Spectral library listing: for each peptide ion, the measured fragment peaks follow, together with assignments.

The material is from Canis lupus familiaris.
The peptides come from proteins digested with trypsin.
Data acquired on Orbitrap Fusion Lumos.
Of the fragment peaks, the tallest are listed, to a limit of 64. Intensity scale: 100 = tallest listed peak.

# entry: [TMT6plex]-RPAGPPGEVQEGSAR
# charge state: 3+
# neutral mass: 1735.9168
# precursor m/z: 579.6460
    147.963, 50
    147.983, 73
    158.092, 8 y1-17
    175.119, 47 y1
    229.128, 15 y2-17
    230.170, 20 intact tag
    231.970, 8
    234.439, 9
    246.157, 9 y2
    248.180, 11
    263.686, 16
    274.187, 12
    274.253, 7
    284.122, 8 internal PGE
    285.101, 7
    297.681, 14 b4-17^2
    306.195, 23 b4^2
    315.656, 7
    344.249, 17
    346.208, 20 b5-17^2
    369.244, 32
    373.181, 9 y4-17
    386.272, 19 b1
    390.210, 65 y4
    403.247, 13 b6^2
    431.757, 17 b7^2
    476.351, 8
    499.456, 7
    505.410, 8
    506.378, 9
    519.253, 26 y5
    523.997, 9
    531.817, 16
    537.334, 15 b3-17
    547.600, 12
    563.776, 11 y11^2
    571.344, 9
    573.976, 41 precursor-17^3
    583.387, 10 a4
    594.356, 100 b4-17
    611.384, 21 b4
    630.284, 11 y6-17
    647.310, 64 y6
    660.870, 15
    694.864, 10
    708.240, 8
    708.435, 56 b5
    781.905, 14 b14^2
    790.408, 12
    913.819, 9
    932.444, 47 y9
    963.558, 79 a8
    974.523, 17 b8-17
    991.553, 97 b8
    1029.497, 90 y10
    1090.619, 18 b9
    1126.556, 10 y11
    1158.597, 9
    1218.679, 41 b10
    1347.719, 18 b11
    1352.650, 9
    1404.738, 29 b12
    1491.755, 43
    1580.809, 28
ID confidence: very high

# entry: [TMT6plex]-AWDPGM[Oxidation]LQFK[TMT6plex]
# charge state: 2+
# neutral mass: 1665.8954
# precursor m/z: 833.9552
    173.150, 2
    176.160, 3
    188.160, 2
    212.151, 1
    230.170, 38 intact tag
    238.118, 3
    273.212, 12 a1
    288.235, 2
    295.449, 2
    301.207, 27 b1
    301.244, 2
    302.118, 2 internal PGM[Oxidation]
    315.260, 1
    345.778, 1
    348.977, 1
    365.218, 2
    368.230, 2
    376.276, 19 y1
    390.716, 2
    459.292, 10 a2
    479.261, 4
    487.287, 13 b2
    501.303, 3
    504.314, 2
    504.769, 3
    523.345, 20 y2
    530.330, 5
    574.319, 3 a3
    601.310, 2
    602.314, 100 b3
    605.274, 2
    626.333, 2
    634.375, 3 y3-17
    643.798, 2
    651.404, 11 y3
    731.398, 5
    734.474, 2
    756.388, 6 b5
    759.428, 3
    764.489, 10 y4
    766.918, 12
    772.432, 2
    778.393, 2
    811.433, 3
    824.938, 2
    839.428, 4 b6-64
    843.473, 5
    847.530, 2 y5-64
    904.547, 7 y6-64
    906.688, 2
    931.523, 7
    932.548, 2
    952.511, 6 b7-64
    984.569, 2
    1001.601, 75 y7-64
    1065.599, 8 y7
    1080.570, 6 b8-64
    1116.628, 6 y8-64
    1227.640, 3 b9-64
    1302.710, 4 y9-64
    1444.783, 10
    1447.784, 5
    1509.794, 2
    1602.908, 66
ID confidence: very high

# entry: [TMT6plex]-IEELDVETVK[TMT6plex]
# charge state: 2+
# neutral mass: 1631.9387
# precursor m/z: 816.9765
    112.247, 6
    114.071, 6
    119.089, 6
    122.265, 5
    136.075, 6
    138.597, 6
    139.189, 8
    147.964, 82
    147.986, 76
    155.602, 8
    159.529, 7
    173.150, 8
    186.153, 8
    193.638, 8
    200.081, 8
    230.170, 100 intact tag
    237.511, 8
    244.549, 9
    248.181, 12
    262.885, 9
    315.259, 23 a1
    323.825, 8
    328.036, 9
    343.254, 21 b1
    376.276, 79 y1
    388.102, 10
    392.492, 9
    401.762, 14
    424.194, 9
    472.297, 22 b2
    473.328, 11
    475.343, 14 y2
    479.808, 18
    493.806, 11
    576.391, 12 y3
    579.299, 9
    601.341, 22 b3
    614.868, 18
    705.438, 18 y4
    714.428, 15 b4
    804.504, 29 y5
    807.972, 18 precursor-18^2
    824.434, 13
    829.451, 96 b5
    901.515, 11 y6-18
    911.469, 12
    1057.564, 22 b7
    1140.596, 18 b8-18
    1239.665, 18 b9-18
    1290.706, 14 y9
    1477.822, 23
ID confidence: very high

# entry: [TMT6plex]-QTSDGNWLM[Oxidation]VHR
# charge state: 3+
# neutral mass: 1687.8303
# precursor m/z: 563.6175
    110.072, 8 imm. H
    132.081, 5
    156.592, 3 y2^2
    158.093, 3 y1-17
    159.091, 84 imm. W
    170.060, 3
    173.149, 3
    175.119, 37 y1
    230.170, 20 intact tag
    247.177, 7
    247.645, 4
    252.145, 5
    256.108, 3
    272.175, 3
    273.134, 3
    284.103, 5
    295.152, 8 y2-17
    312.178, 21 y2
    330.235, 5 a1
    336.186, 3 y5^2
    358.229, 18 b1
    361.266, 5
    376.276, 7
    387.244, 9
    394.220, 4 y3-17
    411.246, 26 y3
    437.225, 3
    459.277, 17 b2
    467.261, 10
    477.257, 8
    494.284, 76 y4-64
    501.231, 5
    519.248, 4
    524.282, 3
    528.297, 3 b3-18
    530.606, 4
    546.309, 13 b3
    557.943, 3 precursor-17^3
    558.282, 32 y4
    589.353, 3
    607.368, 59 y5-64
    661.336, 44 b4
    671.366, 24 y5
    718.357, 31 b5
    735.382, 5
    776.420, 10
    787.382, 4
    793.448, 15 y6-64
    804.406, 18 a6
    814.389, 5 b6-18
    831.403, 6
    832.401, 100 b6
    857.447, 5 y6
    889.421, 6
    907.486, 3 y7-64
    955.447, 10
    957.475, 3
    973.459, 19
    974.507, 3
    990.485, 11 a7
    1018.481, 18 b7
    1086.543, 14
    1125.671, 6
    1607.818, 4
ID confidence: very high